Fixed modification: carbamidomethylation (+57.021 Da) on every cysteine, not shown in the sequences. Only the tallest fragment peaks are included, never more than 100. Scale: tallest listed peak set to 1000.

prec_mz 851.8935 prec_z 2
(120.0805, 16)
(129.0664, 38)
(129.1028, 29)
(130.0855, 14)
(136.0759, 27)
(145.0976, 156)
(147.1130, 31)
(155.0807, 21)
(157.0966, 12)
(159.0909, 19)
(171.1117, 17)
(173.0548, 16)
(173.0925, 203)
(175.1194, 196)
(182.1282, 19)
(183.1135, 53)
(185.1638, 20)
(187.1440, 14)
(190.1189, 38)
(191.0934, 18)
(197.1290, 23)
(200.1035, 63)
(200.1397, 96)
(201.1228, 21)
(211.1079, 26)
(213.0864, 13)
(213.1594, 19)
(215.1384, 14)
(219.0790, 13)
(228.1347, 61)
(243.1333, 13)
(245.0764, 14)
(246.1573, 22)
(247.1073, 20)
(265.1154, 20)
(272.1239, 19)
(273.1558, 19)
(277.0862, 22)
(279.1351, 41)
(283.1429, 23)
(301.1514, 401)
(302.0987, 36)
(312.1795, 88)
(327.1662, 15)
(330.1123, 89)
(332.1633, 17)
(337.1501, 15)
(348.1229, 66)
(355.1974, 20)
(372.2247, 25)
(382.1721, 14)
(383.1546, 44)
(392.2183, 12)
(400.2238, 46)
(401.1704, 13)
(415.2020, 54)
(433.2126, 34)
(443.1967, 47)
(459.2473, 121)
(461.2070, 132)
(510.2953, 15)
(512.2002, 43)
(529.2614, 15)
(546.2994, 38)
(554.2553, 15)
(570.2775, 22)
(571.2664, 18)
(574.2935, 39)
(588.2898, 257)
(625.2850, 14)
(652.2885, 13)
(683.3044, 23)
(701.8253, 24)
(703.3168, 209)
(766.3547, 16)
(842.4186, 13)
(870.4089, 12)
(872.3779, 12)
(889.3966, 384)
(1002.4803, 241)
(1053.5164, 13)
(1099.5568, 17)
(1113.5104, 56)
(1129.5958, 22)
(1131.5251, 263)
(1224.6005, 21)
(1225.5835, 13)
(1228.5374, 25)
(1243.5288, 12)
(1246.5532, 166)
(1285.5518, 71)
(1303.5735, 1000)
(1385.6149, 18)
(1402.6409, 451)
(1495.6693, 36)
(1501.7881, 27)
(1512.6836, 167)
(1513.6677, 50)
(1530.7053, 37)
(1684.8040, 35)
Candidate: TAQVGDELWDEFHR
Reliability: confident, 99%
Modified residues: none; Calculated monoisotopic mass: 1701.7747 Da; Matched intensity: 79%; Protein's organism: Streptomyces rimosus; Precursor neutral mass: 1701.772 Da; Stretches of unproven order: T1-A2
Assigned peaks: Imm-F at 120.0805, int. VG-CO at 129.1028, a2 at 145.0976, b2-H2O at 155.0807, int. VG at 157.0966, Imm-W at 159.0909, int. GD at 173.0548, b2 at 173.0925, y1 at 175.1194, int. AQ at 200.1035, int. QV-CO at 200.1397, int. EL-CO at 215.1384, int. QV at 228.1347, int. EL at 243.1333, int. DE at 245.0764, int. VGD at 272.1239, a3 at 273.1558, b3-H2O at 283.1429, b3 at 301.1514, int. GDE at 302.0987, y2 at 312.1795, a4 at 372.2247, b4 at 400.2238, int. VGDE at 401.1704, int. LWD at 415.2020, y3 at 459.2473, b6-H2O at 554.2553, y4-H2O at 570.2775, y4-NH3 at 571.2664, y4 at 588.2898, y10++ at 652.2885, b7-H2O at 683.3044, y11++ at 701.8253, y5 at 703.3168, y6-NH3 at 872.3779, y6 at 889.3966, y7 at 1002.4803, y8-H2O at 1113.5104, y8 at 1131.5251, y9-H2O at 1228.5374, y9 at 1246.5532, y10-H2O at 1285.5518, y10 at 1303.5735, y11-NH3 at 1385.6149, y11 at 1402.6409, y12-H2O at 1512.6836, y12-NH3 at 1513.6677, y12 at 1530.7053

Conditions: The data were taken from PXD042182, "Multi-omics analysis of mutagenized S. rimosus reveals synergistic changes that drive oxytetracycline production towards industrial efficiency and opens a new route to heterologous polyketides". The sample material stems from Streptomyces rimosus subsp. rimosus. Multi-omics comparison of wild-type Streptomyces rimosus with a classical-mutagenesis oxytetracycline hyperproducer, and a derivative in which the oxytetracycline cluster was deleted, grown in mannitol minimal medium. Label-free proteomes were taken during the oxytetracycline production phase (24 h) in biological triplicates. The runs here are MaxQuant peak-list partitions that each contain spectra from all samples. Sample conditions: material: cells. Peptides were produced with trypsin as the protease. Note that the instrument was Q Exactive HF. Fragment peaks have been charge-reduced to 1+ wherever their charge could be determined.